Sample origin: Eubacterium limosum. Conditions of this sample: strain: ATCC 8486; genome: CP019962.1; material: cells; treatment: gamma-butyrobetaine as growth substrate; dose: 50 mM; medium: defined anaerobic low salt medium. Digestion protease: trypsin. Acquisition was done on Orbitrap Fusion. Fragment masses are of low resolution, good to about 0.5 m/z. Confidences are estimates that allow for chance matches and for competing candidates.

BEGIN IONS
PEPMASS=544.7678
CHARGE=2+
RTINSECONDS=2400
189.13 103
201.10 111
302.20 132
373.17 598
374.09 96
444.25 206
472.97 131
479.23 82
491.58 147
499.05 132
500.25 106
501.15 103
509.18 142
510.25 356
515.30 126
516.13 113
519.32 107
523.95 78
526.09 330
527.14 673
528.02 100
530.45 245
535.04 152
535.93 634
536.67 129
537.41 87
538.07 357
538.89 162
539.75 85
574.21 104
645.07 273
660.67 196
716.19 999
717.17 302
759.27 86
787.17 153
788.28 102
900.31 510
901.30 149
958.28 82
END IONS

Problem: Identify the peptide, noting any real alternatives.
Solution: {"EEEWAAALGL": "confident, 99%"}

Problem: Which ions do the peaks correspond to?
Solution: {"y2": 189.13, "y3": 302.20, "y4": 373.17, "y4+i": 374.09, "y5": 444.25, "y6": 515.30, "precursor-H2O^2": 535.93, "b4": 574.21, "b5": 645.07, "b6": 716.19, "b6+i": 717.17, "b7": 787.17, "b7+i": 788.28, "b8": 900.31, "b8+i": 901.30}